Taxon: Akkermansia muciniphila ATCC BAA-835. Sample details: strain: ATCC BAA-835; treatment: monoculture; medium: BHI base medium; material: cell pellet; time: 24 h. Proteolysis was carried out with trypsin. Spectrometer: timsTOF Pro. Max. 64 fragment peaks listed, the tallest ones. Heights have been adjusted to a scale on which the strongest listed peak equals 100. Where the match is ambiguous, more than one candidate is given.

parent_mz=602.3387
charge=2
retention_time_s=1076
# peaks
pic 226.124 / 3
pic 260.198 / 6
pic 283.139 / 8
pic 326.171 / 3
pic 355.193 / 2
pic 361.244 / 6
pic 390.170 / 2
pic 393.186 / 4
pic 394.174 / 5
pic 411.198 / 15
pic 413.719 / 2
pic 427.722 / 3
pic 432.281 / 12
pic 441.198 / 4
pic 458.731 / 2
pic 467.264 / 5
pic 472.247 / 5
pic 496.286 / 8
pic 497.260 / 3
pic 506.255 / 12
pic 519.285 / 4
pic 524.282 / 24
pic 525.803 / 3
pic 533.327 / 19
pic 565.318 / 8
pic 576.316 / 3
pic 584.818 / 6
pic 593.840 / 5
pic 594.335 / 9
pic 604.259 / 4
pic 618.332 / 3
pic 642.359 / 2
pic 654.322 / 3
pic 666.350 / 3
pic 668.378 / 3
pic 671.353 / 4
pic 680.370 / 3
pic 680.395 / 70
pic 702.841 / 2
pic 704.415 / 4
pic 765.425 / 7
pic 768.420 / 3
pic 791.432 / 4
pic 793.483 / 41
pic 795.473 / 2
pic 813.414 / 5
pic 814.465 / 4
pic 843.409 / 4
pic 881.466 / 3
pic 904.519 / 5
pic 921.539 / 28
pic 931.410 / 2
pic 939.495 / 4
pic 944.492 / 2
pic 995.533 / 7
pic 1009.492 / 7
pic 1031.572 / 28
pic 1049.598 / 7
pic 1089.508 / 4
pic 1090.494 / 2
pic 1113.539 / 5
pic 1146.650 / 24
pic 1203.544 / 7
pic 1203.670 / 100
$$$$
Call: GPQQIFTATLK (99%)
Chemical formula: C55H90N14O16; Error: -2.6 ppm; Share of listed intensity explained: 67%; Bonds covered: 9 of 10; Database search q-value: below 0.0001; Source protein: Serine/threonine protein kinase (Amuc_0196, B2UM91); Residues: 29-39; Neutral mass: 1202.663 Da
Ions assigned: 260.198 y2 | 283.139 b3 | 361.244 y3 | 393.186 b4-H2O | 394.174 b4-NH3 | 411.198 b4 | 432.281 y4 | 467.264 int. PQQI | 496.286 a5 | 524.282 b5 | 533.327 y5 | 565.318 y10-NH3^2 | 654.322 b6-NH3 | 671.353 b6 | 680.395 y6 | 793.483 y7 | 904.519 y8-NH3 | 921.539 y8 | 1049.598 y9 | 1146.650 y10 | 1203.670 p